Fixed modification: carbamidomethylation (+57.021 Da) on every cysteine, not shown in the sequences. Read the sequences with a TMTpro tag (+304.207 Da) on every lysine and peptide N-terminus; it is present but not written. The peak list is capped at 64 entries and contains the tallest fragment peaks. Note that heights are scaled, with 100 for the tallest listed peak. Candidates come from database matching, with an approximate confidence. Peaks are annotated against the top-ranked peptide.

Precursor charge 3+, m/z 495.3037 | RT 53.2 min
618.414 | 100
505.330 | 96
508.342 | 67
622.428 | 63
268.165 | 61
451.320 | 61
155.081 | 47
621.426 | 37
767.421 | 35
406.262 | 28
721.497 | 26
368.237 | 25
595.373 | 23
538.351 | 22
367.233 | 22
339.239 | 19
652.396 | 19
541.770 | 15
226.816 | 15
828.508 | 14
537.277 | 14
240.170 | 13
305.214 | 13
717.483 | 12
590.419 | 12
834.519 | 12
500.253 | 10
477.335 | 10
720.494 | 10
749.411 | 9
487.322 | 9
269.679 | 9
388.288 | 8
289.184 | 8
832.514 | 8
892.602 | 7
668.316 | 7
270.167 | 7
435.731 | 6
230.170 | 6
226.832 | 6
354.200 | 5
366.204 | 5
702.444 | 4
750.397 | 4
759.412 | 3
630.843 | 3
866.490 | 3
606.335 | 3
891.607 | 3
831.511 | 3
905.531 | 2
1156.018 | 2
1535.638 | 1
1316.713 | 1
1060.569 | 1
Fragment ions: 618.414 b3; 505.330 b2; 451.320 y1; 767.421 y5; 406.262 b1; 595.373 y3; 538.351 y2; 652.396 y4; 305.214 whole tag; 717.483 b4; 590.419 a3; 477.335 a2; 749.411 y5-H2O; 487.322 b2-H2O; 269.679 y2^2; 289.184 y3-H2O^2; 832.514 b5; 750.397 y5-NH3; 866.490 y6
Best match: TVLVN[Deamidated]GGSK
Confidence in the match: very high
Modified residues: deamidation on N5; Monoisotopic mass: 1482.8903 Da; Intensity explained: 46%; Bonds covered: 8 of 8; Protein: Aspartate aminotransferase (aspC, Q6MQ59); Residues: 232-240; Organism: Bdellovibrio bacteriovorus; Order not shown by the fragments: none

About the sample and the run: Digestion: trypsin. Mass spectrometer used: Orbitrap Fusion Lumos.